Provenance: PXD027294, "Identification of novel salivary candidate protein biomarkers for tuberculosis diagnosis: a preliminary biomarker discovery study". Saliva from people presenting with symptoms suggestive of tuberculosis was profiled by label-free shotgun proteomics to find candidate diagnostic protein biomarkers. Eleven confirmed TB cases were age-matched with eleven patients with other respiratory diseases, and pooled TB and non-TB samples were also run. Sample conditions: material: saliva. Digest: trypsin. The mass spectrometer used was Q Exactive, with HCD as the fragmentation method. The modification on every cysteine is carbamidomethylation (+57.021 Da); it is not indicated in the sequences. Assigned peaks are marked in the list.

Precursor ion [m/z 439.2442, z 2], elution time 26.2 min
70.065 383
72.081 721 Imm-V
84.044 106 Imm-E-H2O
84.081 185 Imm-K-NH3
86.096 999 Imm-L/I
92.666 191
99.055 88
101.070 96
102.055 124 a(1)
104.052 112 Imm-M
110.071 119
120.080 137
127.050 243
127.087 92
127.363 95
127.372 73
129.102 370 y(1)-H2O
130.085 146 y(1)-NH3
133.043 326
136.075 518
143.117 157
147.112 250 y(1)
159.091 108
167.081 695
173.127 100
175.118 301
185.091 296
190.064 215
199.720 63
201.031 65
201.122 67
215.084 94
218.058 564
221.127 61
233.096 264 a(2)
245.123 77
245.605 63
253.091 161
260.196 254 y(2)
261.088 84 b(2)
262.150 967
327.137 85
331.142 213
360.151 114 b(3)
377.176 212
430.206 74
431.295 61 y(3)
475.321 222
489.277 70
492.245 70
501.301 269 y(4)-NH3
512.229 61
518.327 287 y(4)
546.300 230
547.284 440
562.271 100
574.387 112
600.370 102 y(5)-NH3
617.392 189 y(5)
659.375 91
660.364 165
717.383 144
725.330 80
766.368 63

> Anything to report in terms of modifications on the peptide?
Yes, it has carbamylation on K5.

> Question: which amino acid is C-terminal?
Lysine (K).

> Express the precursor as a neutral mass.
876.474 Da, the result of (m/z minus 1.00728) times 2.

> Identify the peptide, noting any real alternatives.
- EMVSK(+43.01)LK [90%]

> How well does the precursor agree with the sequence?
Error 0.0 ppm vs. calculated m/z 439.2442.

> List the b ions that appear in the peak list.
b2 and b3.

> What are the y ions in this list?
y1, y2, y3, y4 and y5.